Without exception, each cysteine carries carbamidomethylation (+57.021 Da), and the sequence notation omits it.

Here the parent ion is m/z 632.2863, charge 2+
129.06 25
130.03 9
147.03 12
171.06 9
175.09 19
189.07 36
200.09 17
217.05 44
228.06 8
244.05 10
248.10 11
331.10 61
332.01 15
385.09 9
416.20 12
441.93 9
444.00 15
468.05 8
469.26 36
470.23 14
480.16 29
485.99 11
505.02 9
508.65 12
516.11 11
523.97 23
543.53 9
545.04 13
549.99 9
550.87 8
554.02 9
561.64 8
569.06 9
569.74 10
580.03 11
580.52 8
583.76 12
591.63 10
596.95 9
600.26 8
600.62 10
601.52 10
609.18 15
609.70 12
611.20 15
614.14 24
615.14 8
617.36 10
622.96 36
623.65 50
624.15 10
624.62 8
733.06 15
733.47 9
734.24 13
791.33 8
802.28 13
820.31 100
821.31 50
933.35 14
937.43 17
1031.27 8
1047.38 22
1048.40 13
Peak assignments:
y7: 820.31
b3: 331.10
parent-H2O^2: 623.65
y7 13C: 821.31
b2: 217.05
a2: 189.07
y1-H2O: 129.06
y9: 1047.38
y6: 733.06
b4: 444.00
y8: 933.35
y4: 545.04
y7-H2O: 802.28
y9 13C: 1048.40
a4: 416.20
y1: 147.03
y2: 248.10
y3: 385.09
b6-H2O: 600.26
Candidate peptides:
1. SENLSSTCHTK (firm)
Mods: only the fixed ones | Elemental formula: C49H82N16O21S | Monoisotopic mass: 1262.5561 Da | Intensity explained: 48% | Bond coverage: 8 of 10 | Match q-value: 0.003 | Species: Homo sapiens | Neutral mass: 1262.558 Da | Specificity: one end was not made by the enzyme | Residues the ladder does not order: S1-E2, S6-T7

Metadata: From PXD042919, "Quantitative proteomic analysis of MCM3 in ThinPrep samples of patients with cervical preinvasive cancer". Sample: Homo sapiens. Pilot clinical proteomics study testing whether proteins measured in residual ThinPrep cervical cytology samples (notably MCM3 and EVPL) can discriminate women with no lesion (NILM), ASC-US and low-grade lesion or worse (≥LSIL). These runs are the label-free DDA shotgun analyses of individual patient ThinPrep samples, measured in monthly batches on two Orbitrap instruments; targeted PRM was used for quantification. Digestion was done with trypsin. Expect fragment mass errors of up to 0.5 m/z.